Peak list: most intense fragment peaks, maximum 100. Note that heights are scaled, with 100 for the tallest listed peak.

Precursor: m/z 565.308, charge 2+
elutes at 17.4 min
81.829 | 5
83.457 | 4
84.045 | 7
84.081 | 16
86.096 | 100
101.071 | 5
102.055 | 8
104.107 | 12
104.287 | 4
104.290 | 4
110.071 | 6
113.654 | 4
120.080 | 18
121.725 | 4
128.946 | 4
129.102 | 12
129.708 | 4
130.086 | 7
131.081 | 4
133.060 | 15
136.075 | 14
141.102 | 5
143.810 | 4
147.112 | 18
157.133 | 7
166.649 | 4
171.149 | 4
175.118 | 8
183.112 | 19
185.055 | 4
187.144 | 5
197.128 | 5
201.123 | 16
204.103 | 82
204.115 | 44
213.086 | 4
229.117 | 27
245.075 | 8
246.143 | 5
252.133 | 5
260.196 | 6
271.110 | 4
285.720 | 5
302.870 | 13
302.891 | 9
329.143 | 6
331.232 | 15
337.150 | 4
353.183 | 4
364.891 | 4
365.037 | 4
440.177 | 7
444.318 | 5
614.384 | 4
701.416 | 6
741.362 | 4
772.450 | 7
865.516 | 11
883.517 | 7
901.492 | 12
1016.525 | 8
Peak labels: 147.112 y1 +K; 260.196 y2 +L; 331.232 y3 +A; 444.318 y4 +L; 701.416 y6 +EQ; 772.450 y7 +A; 901.492 y8 +E; 1016.525 y9 +D; 229.117 b2 +LD; 129.102 y1-H2O; 130.086 y1-NH3; 201.123 a2; 329.143 int. AEQ; 84.045 immonium E-H2O; 84.081 immonium K-NH3; 86.096 immonium L/I; 101.071 immonium Q; 102.055 immonium E
Proposed peptides:
1) LDEAEQLALK [0.50]
2) LDEAEQIALK [0.50]
The I/L forms fit the peaks equally well.
Measured neutral mass: 1128.601 Da

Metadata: The biological source of the sample is Mus musculus. The sample: genotype: wild type; treatment: anti-DBT antibody pull-down. The protease used was trypsin. The instrument was Q Exactive, and the fragmentation method was HCD.